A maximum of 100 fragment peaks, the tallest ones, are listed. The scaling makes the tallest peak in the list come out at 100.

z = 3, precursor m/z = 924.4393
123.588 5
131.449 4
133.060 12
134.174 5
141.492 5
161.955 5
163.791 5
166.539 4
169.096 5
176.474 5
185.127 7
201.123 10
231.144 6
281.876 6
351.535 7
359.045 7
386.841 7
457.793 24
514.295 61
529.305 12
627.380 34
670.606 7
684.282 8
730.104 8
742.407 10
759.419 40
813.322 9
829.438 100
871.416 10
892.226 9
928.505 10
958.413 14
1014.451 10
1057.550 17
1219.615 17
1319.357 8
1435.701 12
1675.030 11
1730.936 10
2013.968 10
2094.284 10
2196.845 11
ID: ETDISVVDATPEEQAEEVSDLPLER (high)
Modifications: none | Chemical formula: C116H187N29O49 | Error: -2.6 ppm | Measured neutral mass: 2770.296 Da | Residues whose order the peaks leave open: E1-E16, P22-R25
Peak assignments: y4 (514.295); y5 +L (627.380); y6 +D (742.407); y7 +S (829.438); y8 +V (928.505); y9 +E (1057.550); internal IS (201.123); internal PEEQAE (684.282)

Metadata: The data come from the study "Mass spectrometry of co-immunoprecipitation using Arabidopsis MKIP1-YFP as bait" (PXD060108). The sample originates from Arabidopsis thaliana. Conditions of this sample: strain: Col-0; extract: anti-YFP co-immunoprecipitate. Digestion enzyme: trypsin. Measurements were performed with Q Exactive as the instrument. Charge deconvolution was applied to those fragments whose charge was readable.